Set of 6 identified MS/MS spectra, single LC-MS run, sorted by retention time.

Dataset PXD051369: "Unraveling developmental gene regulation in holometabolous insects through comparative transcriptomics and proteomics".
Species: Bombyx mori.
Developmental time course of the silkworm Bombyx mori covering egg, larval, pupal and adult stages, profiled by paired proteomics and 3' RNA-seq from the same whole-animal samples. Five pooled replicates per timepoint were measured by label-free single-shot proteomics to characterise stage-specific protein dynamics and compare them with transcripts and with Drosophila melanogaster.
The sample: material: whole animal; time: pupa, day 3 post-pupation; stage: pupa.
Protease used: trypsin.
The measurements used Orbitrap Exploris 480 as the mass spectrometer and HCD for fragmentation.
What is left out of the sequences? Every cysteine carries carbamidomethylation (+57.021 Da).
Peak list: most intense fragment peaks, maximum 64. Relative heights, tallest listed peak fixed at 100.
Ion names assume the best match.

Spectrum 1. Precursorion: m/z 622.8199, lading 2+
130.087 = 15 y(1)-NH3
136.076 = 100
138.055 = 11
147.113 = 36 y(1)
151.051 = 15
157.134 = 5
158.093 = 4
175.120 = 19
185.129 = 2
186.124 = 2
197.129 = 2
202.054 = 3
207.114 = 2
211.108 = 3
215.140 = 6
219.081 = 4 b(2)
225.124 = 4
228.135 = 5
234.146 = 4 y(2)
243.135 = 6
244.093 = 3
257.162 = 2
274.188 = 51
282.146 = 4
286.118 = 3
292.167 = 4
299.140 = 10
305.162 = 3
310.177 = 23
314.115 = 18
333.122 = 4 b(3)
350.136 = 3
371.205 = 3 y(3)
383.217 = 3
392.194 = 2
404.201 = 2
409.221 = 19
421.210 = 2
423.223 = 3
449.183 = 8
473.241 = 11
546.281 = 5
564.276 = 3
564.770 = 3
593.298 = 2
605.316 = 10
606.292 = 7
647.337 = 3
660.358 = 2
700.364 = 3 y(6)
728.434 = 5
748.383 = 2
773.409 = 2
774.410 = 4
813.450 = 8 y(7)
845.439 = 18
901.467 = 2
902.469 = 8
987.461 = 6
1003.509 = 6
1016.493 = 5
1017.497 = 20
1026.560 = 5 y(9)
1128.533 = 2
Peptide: AM[Oxidation]NVIESLHSK 90%
Modifications: oxidation on M2
Bonds covered: 7 of 10
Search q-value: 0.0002
From protein: T-complex protein 1 subunit epsilon (101743807, A0A8R1WPM8)
Location: 504-514
Organism: Bombyx mori
Residues the ladder does not order: A1-M2, E6-L8

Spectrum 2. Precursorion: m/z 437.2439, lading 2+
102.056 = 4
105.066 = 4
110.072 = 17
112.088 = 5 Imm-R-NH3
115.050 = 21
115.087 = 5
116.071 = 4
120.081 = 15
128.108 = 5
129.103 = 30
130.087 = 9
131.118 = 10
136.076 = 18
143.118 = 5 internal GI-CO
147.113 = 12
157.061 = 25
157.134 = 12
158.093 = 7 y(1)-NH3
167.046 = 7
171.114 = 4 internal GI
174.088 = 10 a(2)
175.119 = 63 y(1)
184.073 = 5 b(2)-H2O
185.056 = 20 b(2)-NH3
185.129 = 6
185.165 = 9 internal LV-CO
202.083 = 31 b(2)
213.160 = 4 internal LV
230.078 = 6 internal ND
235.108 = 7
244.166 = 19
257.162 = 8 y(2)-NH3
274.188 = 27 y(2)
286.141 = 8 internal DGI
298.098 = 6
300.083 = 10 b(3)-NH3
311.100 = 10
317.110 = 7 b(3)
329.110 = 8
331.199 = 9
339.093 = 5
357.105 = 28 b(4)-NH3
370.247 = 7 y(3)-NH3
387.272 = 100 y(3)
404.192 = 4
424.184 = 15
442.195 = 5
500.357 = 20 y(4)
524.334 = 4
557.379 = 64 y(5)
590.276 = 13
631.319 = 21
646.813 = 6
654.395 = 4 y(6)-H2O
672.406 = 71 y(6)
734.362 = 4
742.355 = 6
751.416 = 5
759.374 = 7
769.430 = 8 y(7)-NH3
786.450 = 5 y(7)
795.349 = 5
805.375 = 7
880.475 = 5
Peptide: SNDGILVR 99%
Modifications: none
Bonds covered: 7 of 7
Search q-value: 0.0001
From protein: Aminopeptidase (101743240, I3VR81)
Location: 294-301
Organism: Bombyx mori
Residues the ladder does not order: none

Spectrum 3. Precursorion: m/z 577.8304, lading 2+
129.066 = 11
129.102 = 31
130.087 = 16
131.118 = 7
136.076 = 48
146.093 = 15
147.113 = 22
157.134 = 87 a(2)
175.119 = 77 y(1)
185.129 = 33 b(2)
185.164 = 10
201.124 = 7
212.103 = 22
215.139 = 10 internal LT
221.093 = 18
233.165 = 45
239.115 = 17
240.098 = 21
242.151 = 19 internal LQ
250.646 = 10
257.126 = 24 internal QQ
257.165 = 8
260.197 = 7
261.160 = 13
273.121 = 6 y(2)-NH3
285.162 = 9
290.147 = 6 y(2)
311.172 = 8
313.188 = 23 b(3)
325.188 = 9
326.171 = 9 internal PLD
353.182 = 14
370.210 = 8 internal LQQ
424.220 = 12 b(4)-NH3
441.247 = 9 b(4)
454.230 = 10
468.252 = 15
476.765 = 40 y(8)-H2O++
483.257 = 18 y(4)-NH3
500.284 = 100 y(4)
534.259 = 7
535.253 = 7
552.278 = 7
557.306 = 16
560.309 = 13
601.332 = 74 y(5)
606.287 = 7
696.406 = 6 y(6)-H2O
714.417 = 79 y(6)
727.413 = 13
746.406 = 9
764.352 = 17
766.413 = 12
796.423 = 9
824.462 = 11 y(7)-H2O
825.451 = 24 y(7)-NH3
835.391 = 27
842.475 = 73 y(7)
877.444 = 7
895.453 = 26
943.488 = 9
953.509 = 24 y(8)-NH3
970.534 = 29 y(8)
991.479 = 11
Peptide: ALQQLTPLDR 99%
Modifications: none
Bonds covered: 7 of 9
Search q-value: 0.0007
Residues the ladder does not order: A1-L2, P7-L8

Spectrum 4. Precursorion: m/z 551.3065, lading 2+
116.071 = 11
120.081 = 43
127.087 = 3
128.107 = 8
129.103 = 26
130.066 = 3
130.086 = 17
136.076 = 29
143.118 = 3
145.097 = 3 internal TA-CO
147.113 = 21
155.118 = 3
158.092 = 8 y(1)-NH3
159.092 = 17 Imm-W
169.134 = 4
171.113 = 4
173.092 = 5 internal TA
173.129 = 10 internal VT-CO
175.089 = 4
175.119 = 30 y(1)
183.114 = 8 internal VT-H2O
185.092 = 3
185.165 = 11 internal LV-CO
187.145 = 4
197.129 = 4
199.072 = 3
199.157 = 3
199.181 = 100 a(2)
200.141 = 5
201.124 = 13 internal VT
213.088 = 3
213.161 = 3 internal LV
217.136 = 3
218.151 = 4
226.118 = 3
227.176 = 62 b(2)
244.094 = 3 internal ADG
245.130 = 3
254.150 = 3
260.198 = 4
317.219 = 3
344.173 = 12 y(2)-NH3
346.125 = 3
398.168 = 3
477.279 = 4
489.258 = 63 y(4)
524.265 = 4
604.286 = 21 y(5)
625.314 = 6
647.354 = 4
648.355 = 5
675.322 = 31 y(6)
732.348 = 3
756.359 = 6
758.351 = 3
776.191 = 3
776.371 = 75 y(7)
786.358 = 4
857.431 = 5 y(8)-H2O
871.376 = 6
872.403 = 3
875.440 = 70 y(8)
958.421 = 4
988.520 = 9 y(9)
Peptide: LLVTADGAWR 99%
Modifications: none
Bonds covered: 7 of 9
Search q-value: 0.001
From protein: acetate--CoA ligase (101746722, A0A8R2GA21)
Location: 187-196
Organism: Bombyx mori
Residues the ladder does not order: G7-W9

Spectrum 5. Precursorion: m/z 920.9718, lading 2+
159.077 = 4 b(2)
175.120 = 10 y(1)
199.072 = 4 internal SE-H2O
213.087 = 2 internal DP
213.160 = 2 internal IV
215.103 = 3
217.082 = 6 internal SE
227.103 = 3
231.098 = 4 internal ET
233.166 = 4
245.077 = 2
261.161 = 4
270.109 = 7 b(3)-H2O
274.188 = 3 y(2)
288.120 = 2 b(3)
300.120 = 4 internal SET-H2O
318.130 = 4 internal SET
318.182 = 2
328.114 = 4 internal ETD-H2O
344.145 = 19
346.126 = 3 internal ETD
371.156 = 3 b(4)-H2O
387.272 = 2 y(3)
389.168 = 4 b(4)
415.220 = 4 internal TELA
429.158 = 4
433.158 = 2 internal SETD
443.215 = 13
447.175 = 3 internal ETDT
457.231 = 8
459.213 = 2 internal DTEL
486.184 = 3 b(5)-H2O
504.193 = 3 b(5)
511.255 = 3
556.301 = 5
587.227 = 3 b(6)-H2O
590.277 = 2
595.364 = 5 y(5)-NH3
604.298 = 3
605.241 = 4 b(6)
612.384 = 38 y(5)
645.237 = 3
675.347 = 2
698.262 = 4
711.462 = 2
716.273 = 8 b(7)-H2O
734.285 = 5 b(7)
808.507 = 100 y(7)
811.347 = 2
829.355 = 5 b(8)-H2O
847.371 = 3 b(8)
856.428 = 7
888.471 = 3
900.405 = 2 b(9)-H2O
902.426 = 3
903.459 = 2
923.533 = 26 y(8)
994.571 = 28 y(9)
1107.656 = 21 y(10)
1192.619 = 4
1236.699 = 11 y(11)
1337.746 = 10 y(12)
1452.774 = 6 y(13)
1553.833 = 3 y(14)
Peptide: ASETDTELADPVPQIVR 99%
Modifications: none
Bonds covered: 13 of 16
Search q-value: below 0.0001
Residues the ladder does not order: A1-S2, P11-V12, P13-Q14

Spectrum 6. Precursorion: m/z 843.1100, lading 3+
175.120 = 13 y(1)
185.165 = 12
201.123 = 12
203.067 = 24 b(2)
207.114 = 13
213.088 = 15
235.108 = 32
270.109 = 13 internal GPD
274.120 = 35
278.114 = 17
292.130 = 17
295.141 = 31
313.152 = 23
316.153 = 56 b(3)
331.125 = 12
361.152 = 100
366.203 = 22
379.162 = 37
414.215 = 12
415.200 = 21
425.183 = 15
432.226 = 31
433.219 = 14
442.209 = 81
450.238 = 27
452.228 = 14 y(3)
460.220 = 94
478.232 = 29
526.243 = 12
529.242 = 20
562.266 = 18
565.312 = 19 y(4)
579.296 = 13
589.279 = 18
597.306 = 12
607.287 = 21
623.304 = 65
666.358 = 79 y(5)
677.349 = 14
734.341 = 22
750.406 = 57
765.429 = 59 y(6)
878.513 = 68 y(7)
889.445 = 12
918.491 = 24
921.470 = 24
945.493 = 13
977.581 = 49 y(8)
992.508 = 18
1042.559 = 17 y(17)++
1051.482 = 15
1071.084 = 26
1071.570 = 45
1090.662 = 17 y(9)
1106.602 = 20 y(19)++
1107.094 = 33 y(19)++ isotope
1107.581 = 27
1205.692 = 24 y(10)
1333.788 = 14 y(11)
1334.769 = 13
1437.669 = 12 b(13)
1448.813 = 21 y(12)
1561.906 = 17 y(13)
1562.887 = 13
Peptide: SDIAGPDYFLDKDIVLVTINYR 99%
Modifications: none
Bonds covered: 15 of 21
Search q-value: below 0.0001
From protein: Carboxylic ester hydrolase (692374, B2ZDZ0)
Location: 154-175
Organism: Bombyx mori
Residues the ladder does not order: S1-D2, A4-G5, P6-F9, N20-Y21